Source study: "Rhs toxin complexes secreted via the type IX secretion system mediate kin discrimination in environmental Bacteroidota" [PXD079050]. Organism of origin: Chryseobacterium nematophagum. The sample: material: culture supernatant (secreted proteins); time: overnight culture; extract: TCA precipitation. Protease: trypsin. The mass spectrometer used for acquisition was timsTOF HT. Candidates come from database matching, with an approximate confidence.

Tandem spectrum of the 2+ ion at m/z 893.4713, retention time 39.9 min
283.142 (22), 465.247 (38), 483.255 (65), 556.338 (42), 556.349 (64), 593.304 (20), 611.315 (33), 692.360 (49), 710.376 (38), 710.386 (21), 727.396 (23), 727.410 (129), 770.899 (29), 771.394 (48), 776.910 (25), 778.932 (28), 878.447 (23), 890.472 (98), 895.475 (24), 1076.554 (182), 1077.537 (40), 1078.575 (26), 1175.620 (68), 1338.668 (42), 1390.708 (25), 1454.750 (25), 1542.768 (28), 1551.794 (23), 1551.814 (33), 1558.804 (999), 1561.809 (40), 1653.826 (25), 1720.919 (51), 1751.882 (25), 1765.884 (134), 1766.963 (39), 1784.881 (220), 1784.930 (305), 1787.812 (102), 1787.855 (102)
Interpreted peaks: 1558.804 = y14; 1076.554 = y9; 727.410 = y7; 890.472 = y8; 1175.620 = y10; 483.255 = int PANTV; 556.349 = y5; 771.394 = y14-NH3++; 611.315 = b6; 770.899 = y14-H2O++; 1390.708 = y12; 878.447 = b8-H2O; 283.142 = int PAN; 710.386 = b7; 593.304 = b6-H2O
Peptide matches:
- NIPANTVWYGNPAIQK [high]
Modified residues: none
Formula: C82H124N22O23
Calculated mass: 1784.9210 Da
Precursor mass error: +4.0 ppm
Intensity explained: 54%
Cleavages seen: 7 of 15
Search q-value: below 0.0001
Order not fixed by the main ion series: N1-I2, P3-A4, N5-T6, G10-N11, P12-K16